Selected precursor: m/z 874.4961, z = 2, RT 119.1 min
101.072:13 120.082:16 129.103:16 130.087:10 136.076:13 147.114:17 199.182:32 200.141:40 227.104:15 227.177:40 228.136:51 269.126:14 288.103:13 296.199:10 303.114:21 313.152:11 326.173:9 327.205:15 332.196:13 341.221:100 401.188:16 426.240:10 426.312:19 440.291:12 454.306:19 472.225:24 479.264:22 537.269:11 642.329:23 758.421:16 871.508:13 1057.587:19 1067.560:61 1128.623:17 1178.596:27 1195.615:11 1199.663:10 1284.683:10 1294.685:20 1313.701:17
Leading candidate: LLNIVQPTNIYFGQK
Probability correct: 99%
Mods: none | Chemical formula: C82H130N20O22 | Intensity explained: 72% | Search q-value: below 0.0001 | Source protein: Pantoate--beta-alanine ligase (PAN6, A0A1D8PS97) | Taxon: Candida albicans | Residues the ladder does not order: P7-I10, G13-Q14
Interpreted peaks:
m/z 101.072: immonium Q
m/z 120.082: immonium F
m/z 129.103: y1-H2O+
m/z 130.087: y1-NH3+
m/z 136.076: immonium Y
m/z 147.114: y1+
m/z 199.182: a2+
m/z 200.141: int(LN-CO)
m/z 227.177: b2+
m/z 228.136: int(LN)
m/z 313.152: int(PTN)
m/z 327.205: int(NIV)
m/z 332.196: y3+
m/z 341.221: b3+
m/z 426.240: int(VQPT)
m/z 426.312: a4+
m/z 440.291: int(LNIV)
m/z 454.306: b4+
m/z 479.264: y4+
m/z 642.329: y5+
m/z 1067.560: y9+
m/z 1178.596: y10-NH3+
m/z 1195.615: y10+
m/z 1294.685: y11+

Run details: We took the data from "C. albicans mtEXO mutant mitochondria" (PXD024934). Source organism: Candida albicans. Sample details: material: isolated mitochondria; extract: FASP trypsin digest. Proteolysis was carried out with trypsin. Instrument: LTQ Orbitrap Elite; fragmentation: HCD.